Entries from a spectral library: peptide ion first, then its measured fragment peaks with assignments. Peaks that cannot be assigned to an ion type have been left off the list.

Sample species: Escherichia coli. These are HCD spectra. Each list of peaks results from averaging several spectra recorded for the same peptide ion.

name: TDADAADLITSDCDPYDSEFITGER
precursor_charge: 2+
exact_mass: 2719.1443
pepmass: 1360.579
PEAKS
120.081 (10) imm. F
136.075 (20) imm. Y
143.081 (8) internal-AA
159.076 (15) internal-TG
175.118 (39) y1
189.086 (10) a2
201.123 (8) internal-DL-28
213.086 (8) internal-DP
215.138 (13) internal-IT
217.081 (39) b2
229.118 (12) internal-DL
270.108 (14) b3-18
288.118 (24) b3
300.154 (14) internal-ADL
302.097 (27) internal-DAD
329.145 (8) internal-ADAA
361.182 (23) y3
371.191 (13) internal-AADL
385.134 (22) b4-18
403.145 (39) b4
456.171 (27) b5-18
462.229 (46) y4
474.182 (27) b5
527.208 (20) b6-18
545.219 (17) b6
575.313 (18) y5
642.235 (23) b7-18
660.245 (38) b7
722.381 (30) y6
755.318 (17) b8-18
773.329 (22) b8
851.424 (8) y7
938.455 (71) y8
1053.480 (11) y9
1313.597 (100) y11
1531.630 (7) y13
1834.736 (13) y16
END
Confidence in the match: 99%

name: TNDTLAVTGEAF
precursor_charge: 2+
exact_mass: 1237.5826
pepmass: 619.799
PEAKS
86.097 (36) imm. L/I
102.055 (26) imm. E
120.081 (100) imm. F
166.086 (97) y1
199.071 (5) b2-17
216.098 (12) b2
237.123 (42) y2
258.108 (18) internal-GEA
270.108 (7) internal-TGE-18
272.160 (2) internal-AVT
286.176 (5) internal-TLA
288.119 (43) internal-TGE
331.125 (17) b3
359.156 (28) internal-TGEA
401.203 (7) internal-DTLA
414.161 (11) b4-18
432.173 (10) b4
524.235 (6) y5
527.244 (8) b5-18
598.282 (11) b6-18
616.294 (13) b6
715.361 (7) b7
END
Confidence in the match: 99%

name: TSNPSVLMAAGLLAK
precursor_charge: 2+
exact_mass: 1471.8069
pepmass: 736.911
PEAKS
129.103 (14) y1-18
130.087 (7) y1-17
147.113 (13) y1
157.098 (12) internal-PS-28
161.092 (14) a2
167.082 (14) internal-PS-18
171.076 (10) b2-18
185.093 (24) internal-PS
185.165 (35) internal-VL-28
189.087 (16) b2
201.124 (10) y2-17
212.104 (15) internal-NP
213.160 (27) internal-VL
218.150 (17) y2
266.150 (25) internal-PSV-18
284.161 (26) internal-PSV
284.195 (7) internal-GLL
285.118 (11) b3-18
303.130 (10) b3
313.187 (11) internal-AAGL
331.234 (21) y3
397.246 (17) internal-PSVL
469.205 (8) b5-18
501.342 (30) y5
568.274 (7) b6-18
572.378 (33) y6
585.851 (16) y12^2
643.413 (54) y7
774.455 (76) y8
887.540 (100) y9
986.609 (38) y10
1073.642 (30) y11
1170.689 (72) y12
END
Confidence in the match: 99%